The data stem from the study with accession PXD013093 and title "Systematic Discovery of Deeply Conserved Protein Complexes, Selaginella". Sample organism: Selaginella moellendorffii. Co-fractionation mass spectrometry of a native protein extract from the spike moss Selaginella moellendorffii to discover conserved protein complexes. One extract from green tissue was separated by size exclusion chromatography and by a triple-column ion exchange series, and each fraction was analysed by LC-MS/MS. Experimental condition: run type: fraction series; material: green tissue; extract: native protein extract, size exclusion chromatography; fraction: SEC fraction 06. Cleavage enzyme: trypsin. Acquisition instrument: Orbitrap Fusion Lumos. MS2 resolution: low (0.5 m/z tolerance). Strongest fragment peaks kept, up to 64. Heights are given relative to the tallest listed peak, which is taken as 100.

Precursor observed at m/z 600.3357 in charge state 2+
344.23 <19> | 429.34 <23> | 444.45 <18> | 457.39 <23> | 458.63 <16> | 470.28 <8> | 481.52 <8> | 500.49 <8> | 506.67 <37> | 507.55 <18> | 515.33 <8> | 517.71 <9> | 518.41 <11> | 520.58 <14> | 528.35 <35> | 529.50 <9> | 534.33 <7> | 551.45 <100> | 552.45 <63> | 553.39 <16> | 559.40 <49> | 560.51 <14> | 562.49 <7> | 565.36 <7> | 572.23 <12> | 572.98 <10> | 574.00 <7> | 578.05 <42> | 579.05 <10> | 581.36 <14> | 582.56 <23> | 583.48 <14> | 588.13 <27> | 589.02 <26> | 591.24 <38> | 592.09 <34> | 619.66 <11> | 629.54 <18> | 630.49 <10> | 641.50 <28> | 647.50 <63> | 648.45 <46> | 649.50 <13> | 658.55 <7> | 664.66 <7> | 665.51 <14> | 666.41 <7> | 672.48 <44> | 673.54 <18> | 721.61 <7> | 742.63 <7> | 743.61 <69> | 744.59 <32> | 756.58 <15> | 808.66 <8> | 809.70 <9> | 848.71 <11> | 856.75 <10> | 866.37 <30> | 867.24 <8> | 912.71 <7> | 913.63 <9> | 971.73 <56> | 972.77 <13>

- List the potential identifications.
  VEDIAIDGVIR
Est. probability: 0.99

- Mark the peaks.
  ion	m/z
b3+	344.23
a4+	429.34
y4+	444.45
b4+	457.39
a5+	500.49
b5+	528.35
b5+ isotope	529.50
y5+	559.40
y5+ isotope	560.51
precursor-H2O++	591.24
b6+	641.50
y6+	672.48
y6+ isotope	673.54
y7+	743.61
y7+ isotope	744.59
b7+	756.58
y8+	856.75
b9+	912.71
y9+	971.73
y9+ isotope	972.77